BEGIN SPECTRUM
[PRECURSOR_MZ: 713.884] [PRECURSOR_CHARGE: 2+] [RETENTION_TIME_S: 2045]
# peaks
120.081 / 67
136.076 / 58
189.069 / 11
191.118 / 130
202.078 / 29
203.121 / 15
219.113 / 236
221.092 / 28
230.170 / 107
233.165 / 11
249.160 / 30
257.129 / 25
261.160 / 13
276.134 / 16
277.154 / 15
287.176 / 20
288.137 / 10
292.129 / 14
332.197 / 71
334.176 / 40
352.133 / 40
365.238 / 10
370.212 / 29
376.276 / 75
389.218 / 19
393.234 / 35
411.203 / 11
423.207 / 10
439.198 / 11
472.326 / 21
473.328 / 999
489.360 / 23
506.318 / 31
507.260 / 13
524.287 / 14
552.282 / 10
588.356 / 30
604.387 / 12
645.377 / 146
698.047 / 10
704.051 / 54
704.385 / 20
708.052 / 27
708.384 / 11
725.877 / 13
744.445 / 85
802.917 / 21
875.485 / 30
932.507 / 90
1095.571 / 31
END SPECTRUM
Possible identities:
1) AFLYGMVGDPK(+229.16) (99%)
Matched intensity: 83%
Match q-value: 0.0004
Neutral mass: 1425.753 Da
Marked peaks: 120.081 imm(F); 136.076 imm(Y); 189.069 int(GM); 191.118 a(2); 219.113 b(2); 221.092 int(YG); 230.170 tag ion; 233.165 int(FL-CO); 249.160 int(LY-CO); 261.160 int(FL); 277.154 int(LY); 288.137 int(GMV); 332.197 b(3); 334.176 int(LYG); 352.133 int(YGM); 376.276 y(1); 473.328 y(2); 524.287 a(5); 552.282 b(5); 588.356 y(3); 645.377 y(4); 744.445 y(5); 875.485 y(6); 932.507 y(7); 1095.571 y(8)

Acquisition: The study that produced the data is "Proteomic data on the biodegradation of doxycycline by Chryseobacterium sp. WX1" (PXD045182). Origin (species): Chryseobacterium sp. P567. Sample details: strain: WX1; material: cells; time: 24 h; medium: doxycycline degradation medium. Protease for the digest: trypsin. Instrument: Orbitrap Exploris 480 (fragmentation by HCD).